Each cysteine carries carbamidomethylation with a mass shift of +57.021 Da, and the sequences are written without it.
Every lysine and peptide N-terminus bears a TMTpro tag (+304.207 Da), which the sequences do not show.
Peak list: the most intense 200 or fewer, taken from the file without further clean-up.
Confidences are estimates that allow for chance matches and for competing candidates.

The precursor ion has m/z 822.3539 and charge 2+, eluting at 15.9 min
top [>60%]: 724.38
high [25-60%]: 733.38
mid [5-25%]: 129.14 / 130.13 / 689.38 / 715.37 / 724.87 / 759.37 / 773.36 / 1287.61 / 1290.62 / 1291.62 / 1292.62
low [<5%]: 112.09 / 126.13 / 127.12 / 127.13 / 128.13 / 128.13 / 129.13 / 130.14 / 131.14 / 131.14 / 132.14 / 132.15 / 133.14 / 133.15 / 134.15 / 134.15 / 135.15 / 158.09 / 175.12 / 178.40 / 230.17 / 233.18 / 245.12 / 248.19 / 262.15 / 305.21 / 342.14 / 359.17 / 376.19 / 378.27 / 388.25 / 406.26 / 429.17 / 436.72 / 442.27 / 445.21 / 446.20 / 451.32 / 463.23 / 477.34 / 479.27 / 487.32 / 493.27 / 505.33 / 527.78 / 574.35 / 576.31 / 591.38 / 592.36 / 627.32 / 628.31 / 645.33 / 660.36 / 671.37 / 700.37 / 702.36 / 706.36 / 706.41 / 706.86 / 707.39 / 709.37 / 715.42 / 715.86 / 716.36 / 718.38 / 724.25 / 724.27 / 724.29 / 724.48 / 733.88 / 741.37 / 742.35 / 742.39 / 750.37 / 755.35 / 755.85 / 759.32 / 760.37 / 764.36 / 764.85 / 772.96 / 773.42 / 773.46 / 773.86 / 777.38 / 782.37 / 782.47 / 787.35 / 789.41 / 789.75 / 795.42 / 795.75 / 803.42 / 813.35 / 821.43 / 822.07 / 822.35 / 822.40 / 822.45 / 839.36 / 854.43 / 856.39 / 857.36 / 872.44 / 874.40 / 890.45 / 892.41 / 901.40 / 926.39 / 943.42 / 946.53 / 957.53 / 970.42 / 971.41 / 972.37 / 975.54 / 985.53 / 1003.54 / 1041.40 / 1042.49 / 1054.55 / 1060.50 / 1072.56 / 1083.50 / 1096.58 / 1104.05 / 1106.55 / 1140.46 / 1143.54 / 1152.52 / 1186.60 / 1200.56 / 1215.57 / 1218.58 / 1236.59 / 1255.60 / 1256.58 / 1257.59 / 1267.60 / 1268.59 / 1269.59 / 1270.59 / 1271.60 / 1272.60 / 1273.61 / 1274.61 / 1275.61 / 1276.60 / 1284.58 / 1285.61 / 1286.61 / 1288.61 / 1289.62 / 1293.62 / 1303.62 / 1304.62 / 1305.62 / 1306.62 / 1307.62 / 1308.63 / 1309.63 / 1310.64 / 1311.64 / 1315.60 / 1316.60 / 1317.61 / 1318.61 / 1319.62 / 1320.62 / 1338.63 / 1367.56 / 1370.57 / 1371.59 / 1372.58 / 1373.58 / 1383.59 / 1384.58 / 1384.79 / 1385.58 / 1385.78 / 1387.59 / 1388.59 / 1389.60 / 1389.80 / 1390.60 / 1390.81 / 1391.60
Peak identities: 112.09 [Imm-R-NH3], 126.13 [tag reporter], 127.12 [tag reporter], 127.13 [tag reporter], 128.13 [tag reporter], 128.13 [tag reporter], 129.13 [tag reporter], 129.14 [tag reporter], 130.13 [tag reporter], 130.14 [tag reporter], 131.14 [tag reporter], 131.14 [tag reporter], 132.14 [tag reporter], 132.15 [tag reporter], 133.14 [tag reporter], 133.15 [tag reporter], 134.15 [tag reporter], 134.15 [tag reporter], 135.15 [tag reporter], 158.09 [y1-NH3], 175.12 [y1], 245.12 [y2-NH3], 262.15 [y2], 305.21 [intact tag], 359.17 [y3-NH3], 376.19 [y3], 378.27 [a1], 406.26 [b1], 445.21 [y4-H2O], 446.20 [y4-NH3], 463.23 [y4], 477.34 [a2], 487.32 [b2-H2O], 505.33 [b2], 574.35 [b3-H3PO4], 576.31 [y5], 645.33 [y6-H3PO4], 689.38 [b4-H3PO4], 759.37 [y7-H3PO4], 760.37 [y7-H3PO4 M+1], 773.36 [p-H3PO4²⁺], 773.86 [p-H3PO4²⁺ M+1], 787.35 [b4], 803.42 [b5-H3PO4], 813.35 [p-H2O²⁺], 822.35 [p²⁺], 874.40 [y8-H3PO4], 901.40 [b5], 970.42 [b6-H3PO4], 972.37 [y8], 1041.40 [y9-H3PO4], 1083.50 [b7-H3PO4], 1140.46 [y10-H3PO4], 1284.58 [b9-H3PO4]
Candidate sequences:
1. TVS(+79.97)DNS(+79.97)LSNSR (very high, 99%)
Mods: phosphorylation on S3 and phosphorylation on S6; Precursor error: +0.4 ppm; Backbone bonds with an ion: 10 of 10; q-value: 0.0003; From protein: Formin-binding protein 1 (FNBP1, Q96RU3); Protein's organism: Homo sapiens; Measured neutral mass: 1642.693 Da; Order not shown by the fragments: none

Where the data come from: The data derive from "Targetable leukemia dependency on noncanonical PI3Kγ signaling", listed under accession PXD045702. The sample analysed here came from Homo sapiens. Recorded for this sample: extract: phosphopeptide enrichment (Fe-NTA). The digesting enzyme was trypsin. Spectra were acquired by HCD fragmentation; the instrument was Orbitrap Fusion Lumos.